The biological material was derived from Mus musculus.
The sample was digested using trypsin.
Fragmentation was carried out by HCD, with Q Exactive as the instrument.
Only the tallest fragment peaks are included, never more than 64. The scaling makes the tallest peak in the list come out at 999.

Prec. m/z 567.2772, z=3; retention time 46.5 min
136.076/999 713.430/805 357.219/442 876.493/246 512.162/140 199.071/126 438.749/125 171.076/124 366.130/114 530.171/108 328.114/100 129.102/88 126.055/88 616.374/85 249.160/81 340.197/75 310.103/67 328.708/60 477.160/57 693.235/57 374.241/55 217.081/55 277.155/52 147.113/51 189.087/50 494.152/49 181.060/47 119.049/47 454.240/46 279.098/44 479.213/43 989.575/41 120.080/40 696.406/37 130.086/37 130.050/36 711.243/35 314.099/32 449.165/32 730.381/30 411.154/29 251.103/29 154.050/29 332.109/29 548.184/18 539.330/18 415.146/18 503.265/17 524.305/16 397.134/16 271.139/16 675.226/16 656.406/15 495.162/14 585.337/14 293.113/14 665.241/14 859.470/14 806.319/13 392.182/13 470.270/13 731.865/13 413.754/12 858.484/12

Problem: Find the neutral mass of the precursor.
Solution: In daltons, 1698.810, from (m/z − 1.00728) × 3.

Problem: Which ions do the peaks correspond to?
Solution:
y1-H2O: 129.102
y1-NH3: 130.086
imm(Y): 136.076
y1: 147.113
a2: 189.087
b2-H2O: 199.071
b2: 217.081
internal YL-CO: 249.160
internal DY-CO: 251.103
internal YL: 277.155
internal DY: 279.098
internal ESD-H2O: 314.099
b3-H2O: 328.114
internal ESD: 332.109
internal PK[+114.0429]: 340.197
y5²⁺: 357.219
internal SDY: 366.130
y3: 374.241
internal DYL: 392.182
b4-H2O: 415.146
y6²⁺: 438.749
internal PK[+114.0429]N: 454.240
internal K[+114.0429]NL: 470.270
internal SDYL: 479.213
b5-H2O: 530.171
b5: 548.184
y4: 616.374
b6-H2O: 693.235
y5-NH3: 696.406
b6: 711.243
y5: 713.430
b7-H2O: 806.319
y6-NH3: 859.470
y6: 876.493
y7: 989.575

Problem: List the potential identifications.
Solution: ESESDYLYPK[+114.0429]NLK [99%]

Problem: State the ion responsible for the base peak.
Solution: m/z 136.076 is due to imm(Y), that is, the immonium ion of tyrosine.

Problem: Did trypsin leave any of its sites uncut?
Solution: Count: 0.